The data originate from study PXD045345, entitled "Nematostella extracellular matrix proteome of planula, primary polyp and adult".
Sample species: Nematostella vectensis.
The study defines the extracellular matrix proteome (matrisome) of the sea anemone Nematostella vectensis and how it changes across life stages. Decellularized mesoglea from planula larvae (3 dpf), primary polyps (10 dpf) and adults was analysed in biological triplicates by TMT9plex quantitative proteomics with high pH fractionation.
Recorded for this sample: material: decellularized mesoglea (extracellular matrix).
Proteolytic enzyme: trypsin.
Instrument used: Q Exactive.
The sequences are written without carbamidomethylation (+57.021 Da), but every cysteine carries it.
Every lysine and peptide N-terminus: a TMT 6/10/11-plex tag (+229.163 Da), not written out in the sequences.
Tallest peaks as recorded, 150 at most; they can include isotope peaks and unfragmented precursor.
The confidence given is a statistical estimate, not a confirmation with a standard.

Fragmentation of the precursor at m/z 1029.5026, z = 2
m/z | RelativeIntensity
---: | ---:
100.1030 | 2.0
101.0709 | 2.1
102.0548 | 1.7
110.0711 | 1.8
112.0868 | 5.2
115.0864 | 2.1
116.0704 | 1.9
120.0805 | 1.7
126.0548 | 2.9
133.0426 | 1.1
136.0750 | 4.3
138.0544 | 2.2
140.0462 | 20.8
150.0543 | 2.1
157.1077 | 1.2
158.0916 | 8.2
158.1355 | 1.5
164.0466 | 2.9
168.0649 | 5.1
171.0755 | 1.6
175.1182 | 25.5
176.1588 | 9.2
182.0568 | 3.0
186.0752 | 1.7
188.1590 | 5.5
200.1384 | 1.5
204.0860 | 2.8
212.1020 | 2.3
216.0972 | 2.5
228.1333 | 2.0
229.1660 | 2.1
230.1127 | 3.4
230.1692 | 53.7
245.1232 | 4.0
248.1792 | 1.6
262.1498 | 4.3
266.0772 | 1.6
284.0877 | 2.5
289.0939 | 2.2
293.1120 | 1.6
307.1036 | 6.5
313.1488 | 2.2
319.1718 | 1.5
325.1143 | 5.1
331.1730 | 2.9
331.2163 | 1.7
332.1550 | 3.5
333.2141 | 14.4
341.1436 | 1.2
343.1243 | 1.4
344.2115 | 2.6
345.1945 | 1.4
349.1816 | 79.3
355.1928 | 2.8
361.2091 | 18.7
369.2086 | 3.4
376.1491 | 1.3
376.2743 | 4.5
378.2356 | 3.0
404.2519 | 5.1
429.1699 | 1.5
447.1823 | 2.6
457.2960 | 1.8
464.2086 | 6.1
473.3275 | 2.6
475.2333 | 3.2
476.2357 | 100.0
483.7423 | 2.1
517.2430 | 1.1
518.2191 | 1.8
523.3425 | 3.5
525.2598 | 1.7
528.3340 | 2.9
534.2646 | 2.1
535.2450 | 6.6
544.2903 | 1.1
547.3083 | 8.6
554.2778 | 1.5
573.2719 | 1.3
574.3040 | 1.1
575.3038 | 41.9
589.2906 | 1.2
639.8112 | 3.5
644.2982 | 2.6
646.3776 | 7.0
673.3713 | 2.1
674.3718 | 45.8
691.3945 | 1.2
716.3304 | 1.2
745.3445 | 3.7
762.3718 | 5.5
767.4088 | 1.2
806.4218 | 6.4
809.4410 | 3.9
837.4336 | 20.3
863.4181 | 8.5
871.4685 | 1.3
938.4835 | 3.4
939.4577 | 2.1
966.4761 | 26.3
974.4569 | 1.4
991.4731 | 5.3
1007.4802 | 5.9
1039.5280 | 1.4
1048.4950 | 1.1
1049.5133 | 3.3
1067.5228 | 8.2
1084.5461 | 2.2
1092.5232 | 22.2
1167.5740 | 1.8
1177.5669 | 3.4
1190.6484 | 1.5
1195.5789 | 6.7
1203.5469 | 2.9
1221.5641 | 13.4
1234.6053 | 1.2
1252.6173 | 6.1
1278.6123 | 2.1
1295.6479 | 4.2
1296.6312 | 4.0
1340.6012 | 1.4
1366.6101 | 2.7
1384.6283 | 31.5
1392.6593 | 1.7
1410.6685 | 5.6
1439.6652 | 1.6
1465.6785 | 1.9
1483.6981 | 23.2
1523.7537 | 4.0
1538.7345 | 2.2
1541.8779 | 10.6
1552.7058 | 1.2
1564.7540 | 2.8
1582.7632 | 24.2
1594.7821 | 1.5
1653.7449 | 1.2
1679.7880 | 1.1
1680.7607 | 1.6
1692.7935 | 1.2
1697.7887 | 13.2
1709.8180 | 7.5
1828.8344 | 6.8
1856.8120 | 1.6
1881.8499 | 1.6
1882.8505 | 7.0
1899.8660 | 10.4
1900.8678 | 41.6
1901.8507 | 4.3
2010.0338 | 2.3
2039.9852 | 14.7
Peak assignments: 175.1182 [y1] | 262.1498 [y2] | 349.1816 [y3] | 464.2086 [y4] | 535.2450 [y5] | 762.3718 [y7] | 863.4181 [y8] | 991.4731 [y9] | 1092.5232 [y10] | 1221.5641 [y11] | 1384.6283 [y12] | 1483.6981 [y13] | 1582.7632 [y14] | 1697.7887 [y15] | 361.2091 [b1] | 476.2357 [b2] | 575.3038 [b3] | 674.3718 [b4] | 837.4336 [b5] | 966.4761 [b6] | 1067.5228 [b7] | 1195.5789 [b8] | 1296.6312 [b9] | 1410.6685 [b10] | 1523.7537 [b11] | 1594.7821 [b12] | 1709.8180 [b13] | 157.1077 [y1-18] | 158.0916 [y1-17] | 245.1232 [y2-17] | 331.1730 [y3-18] | 332.1550 [y3-17] | 447.1823 [y4-17] | 518.2191 [y5-17] | 745.3445 [y7-17] | 974.4569 [y9-17] | 1203.5469 [y11-18] | 1366.6101 [y12-18] | 1465.6785 [y13-18] | 1564.7540 [y14-18] | 1679.7880 [y15-18] | 1680.7607 [y15-17] | 1049.5133 [b7-18] | 1177.5669 [b8-18] | 1278.6123 [b9-18] | 1392.6593 [b10-18] | 1692.7935 [b13-17] | 333.2141 [a1] | 547.3083 [a3] | 646.3776 [a4] | 809.4410 [a5] | 938.4835 [a6] | 1039.5280 [a7] | 200.1384 [internal NI-28] | 212.1020 [internal TQ-18] | 216.0972 [internal TN] | 228.1333 [internal NI] | 230.1127 [internal TQ] | 293.1120 [internal YE] | 101.0709 [imm(Q)] | 102.0548 [imm(E)] | 112.0868 [imm(R-17)] | 136.0750 [imm(Y)] | 230.1692 [intact tag]
Match: MDVVYETQTNIADSSR
Confidence: 99%
Molecular formula: C83[13C]4H141N22[15N]O32S
Mass error: -1.5 ppm
Intensity explained: 70%
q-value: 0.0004
Protein match: Band 7 domain-containing protein (NEMVEDRAFT_v1g189130, A7SF43)
Protein's organism: Nematostella vectensis
Residues whose order the peaks leave open: none